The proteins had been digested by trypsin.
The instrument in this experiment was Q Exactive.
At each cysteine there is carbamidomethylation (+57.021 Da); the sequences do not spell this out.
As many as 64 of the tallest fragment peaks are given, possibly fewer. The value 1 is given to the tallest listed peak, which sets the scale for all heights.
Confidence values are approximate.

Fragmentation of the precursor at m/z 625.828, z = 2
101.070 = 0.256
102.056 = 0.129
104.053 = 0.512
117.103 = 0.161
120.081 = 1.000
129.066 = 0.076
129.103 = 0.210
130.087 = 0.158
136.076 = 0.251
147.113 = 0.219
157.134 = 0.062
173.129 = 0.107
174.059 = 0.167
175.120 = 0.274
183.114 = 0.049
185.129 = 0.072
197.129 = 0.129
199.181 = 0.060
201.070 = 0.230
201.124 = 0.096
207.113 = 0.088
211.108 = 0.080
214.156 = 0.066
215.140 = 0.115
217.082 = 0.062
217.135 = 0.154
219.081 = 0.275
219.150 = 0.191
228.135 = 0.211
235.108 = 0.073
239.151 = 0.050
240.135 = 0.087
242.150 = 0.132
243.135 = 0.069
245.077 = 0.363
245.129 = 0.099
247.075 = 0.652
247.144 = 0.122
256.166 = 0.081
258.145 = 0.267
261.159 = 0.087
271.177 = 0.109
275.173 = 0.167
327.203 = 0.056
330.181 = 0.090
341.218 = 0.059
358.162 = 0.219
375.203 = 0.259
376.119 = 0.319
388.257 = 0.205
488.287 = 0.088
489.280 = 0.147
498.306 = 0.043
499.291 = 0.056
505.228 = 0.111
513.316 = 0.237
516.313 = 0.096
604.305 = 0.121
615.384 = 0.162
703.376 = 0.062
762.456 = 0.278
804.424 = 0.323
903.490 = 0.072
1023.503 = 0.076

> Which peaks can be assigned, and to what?
147.113 [y1 +K], 275.173 [y2 +Q], 388.257 [y3 +I], 516.313 [y4 +Q], 615.384 [y5 +V], 762.456 [y6 +F], 247.075 [b2 +MD], 376.119 [b3 +E], 129.103 [y1-H2O], 130.087 [y1-NH3], 258.145 [y2-NH3], 498.306 [y4-H2O], 499.291 [y4-NH3], 219.081 [a2], 214.156 [int. QI-CO], 215.140 [int. EL-CO], 217.082 [int. DE-CO], 219.150 [int. FV-CO], 228.135 [int. VQ], 242.150 [int. QI], 243.135 [int. EL], 245.077 [int. DE], 247.144 [int. FV], 261.159 [int. LF], 341.218 [int. VQI], 358.162 [int. DEL], 375.203 [int. FVQ], 488.287 [int. LFVQ], 505.228 [int. DELF], 102.056 [imm. E], 104.053 [imm. M], 120.081 [imm. F]

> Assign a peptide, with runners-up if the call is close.
MDELFVQIQK
Confidence: 99%

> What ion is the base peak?
Ion: imm. F. m/z: 120.081. Corresponds to the immonium ion of phenylalanine.

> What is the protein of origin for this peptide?
Acyl carrier protein (acpP, A0AA87TFZ2, Treponema medium), residues 1 to 10.